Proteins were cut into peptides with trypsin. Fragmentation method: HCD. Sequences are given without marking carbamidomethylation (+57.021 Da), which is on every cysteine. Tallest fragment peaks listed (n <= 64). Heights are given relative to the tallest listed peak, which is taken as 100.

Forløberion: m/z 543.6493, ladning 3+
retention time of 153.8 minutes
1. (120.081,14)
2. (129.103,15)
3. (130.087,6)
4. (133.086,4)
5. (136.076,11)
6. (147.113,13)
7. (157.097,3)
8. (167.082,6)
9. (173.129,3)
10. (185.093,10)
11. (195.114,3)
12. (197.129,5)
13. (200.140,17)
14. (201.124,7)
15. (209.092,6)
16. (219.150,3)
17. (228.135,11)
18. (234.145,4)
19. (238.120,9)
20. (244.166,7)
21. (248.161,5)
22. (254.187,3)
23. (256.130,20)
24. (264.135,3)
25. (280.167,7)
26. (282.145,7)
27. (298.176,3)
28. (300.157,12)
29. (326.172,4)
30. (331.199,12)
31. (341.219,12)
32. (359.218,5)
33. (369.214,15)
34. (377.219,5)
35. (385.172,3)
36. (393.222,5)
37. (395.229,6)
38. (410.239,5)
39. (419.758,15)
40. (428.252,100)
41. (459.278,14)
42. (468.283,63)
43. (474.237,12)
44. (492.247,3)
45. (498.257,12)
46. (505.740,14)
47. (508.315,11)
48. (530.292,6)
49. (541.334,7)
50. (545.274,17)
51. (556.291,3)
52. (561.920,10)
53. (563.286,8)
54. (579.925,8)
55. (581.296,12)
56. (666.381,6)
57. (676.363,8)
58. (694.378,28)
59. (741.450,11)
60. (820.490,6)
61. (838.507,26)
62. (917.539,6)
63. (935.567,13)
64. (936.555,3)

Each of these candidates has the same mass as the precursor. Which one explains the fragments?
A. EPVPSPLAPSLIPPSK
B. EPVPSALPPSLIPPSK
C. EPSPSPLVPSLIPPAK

Answer: B

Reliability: very high
Labelled peaks:
| m/z | ion |
|---|---|
| 428.25 | y_4 |
| 468.28 | y_9 2+ |
| 694.38 | b_7 |
| 838.51 | y_8 |
| 256.13 | internal PSA |
| 419.76 | y_8 2+ |
| 369.21 | internal PSAL |
| 129.10 | y_1-H2O |
| 459.28 | y_9-H2O 2+ |
| 147.11 | y_1 |
| 935.57 | y_9 |
| 331.20 | y_3 |
| 581.30 | b_6 |
| 508.32 | internal PPSLI |
| 741.45 | y_7 |
| 185.09 | internal PS |
| 238.12 | internal PSA-H2O |
| 563.29 | b_6-H2O |
| 676.36 | b_7-H2O |
| 282.15 | internal PPS |
| 201.12 | internal SL |
| 541.33 | y_5 |
| 395.23 | internal LPPS |
| 209.09 | b_2-H2O |
| 820.49 | y_8-H2O |
| 917.54 | y_9-H2O |
| 666.38 | a_7 |
| 167.08 | internal PS-H2O |
| 130.09 | y_1-NH3 |
| 410.24 | y_4-H2O |
| 197.13 | internal PV |
| 234.15 | y_2 |
| 326.17 | b_3 |
| 157.10 | y_3-H2O 2+ |
| 264.14 | internal PPS-H2O |
| 173.13 | internal SL-CO |
| 298.18 | a_3 |
| 492.25 | b_5-H2O |
| 195.11 | internal PP |